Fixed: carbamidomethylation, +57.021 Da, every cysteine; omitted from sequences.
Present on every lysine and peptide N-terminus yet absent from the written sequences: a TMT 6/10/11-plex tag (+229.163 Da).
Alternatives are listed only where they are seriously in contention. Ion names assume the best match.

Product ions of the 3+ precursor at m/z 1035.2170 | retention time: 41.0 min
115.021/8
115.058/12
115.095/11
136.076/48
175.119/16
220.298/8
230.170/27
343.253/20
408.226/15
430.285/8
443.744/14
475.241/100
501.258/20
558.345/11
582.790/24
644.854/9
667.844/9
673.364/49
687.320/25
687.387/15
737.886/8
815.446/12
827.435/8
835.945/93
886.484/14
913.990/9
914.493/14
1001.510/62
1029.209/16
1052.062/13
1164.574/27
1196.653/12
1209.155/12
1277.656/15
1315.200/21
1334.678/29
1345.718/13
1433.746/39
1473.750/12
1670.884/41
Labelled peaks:
136.08,immonium Y
175.12,y1
230.17,cleaved tag
343.25,b1
430.29,b2
475.24,y3
558.35,b3
644.85,y8^2
673.36,y9^2
687.32,y5
687.39,b4
737.89,y10^2
815.45,b5
827.44,y12-17^2
835.95,y12^2
886.48,b6
913.99,y14^2
914.49,y14^2 isotope
1001.51,b7
1029.21,prec-18^3
1052.06,y16^2
1164.57,b8
1209.16,b18^2
1277.66,b9
1315.20,b20^2
1334.68,b10
1345.72,y9
1433.75,b11
1670.88,y12
Peptide matches:
1. LSQEQADYIGVPVEGPFKPDHYR (confidence 0.99)
Modified residues: only the fixed ones; Molecular formula: C136[13C]8H217N33[15N]2O41; Mass error: +3.6 ppm; Matched intensity: 84%; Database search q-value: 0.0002; From protein: Adenosylhomocysteinase (ahcY, A0A6P1ZNC1); Residues: 454-476; Protein's organism: Oceanidesulfovibrio marinus; Observed mass: 3102.629 Da; Order taken from the database: P12-V13, P16-K18, P19-D20, H21-Y22

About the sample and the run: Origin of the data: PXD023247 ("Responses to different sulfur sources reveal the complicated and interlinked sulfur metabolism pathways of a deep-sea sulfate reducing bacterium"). The biological source of the sample is Oceanidesulfovibrio marinus. Sample conditions: run type: fraction series; strain: CS1; material: cells. Digestion of the proteins employed trypsin. Peptides were fragmented with HCD and the spectra were recorded on Q Exactive Plus.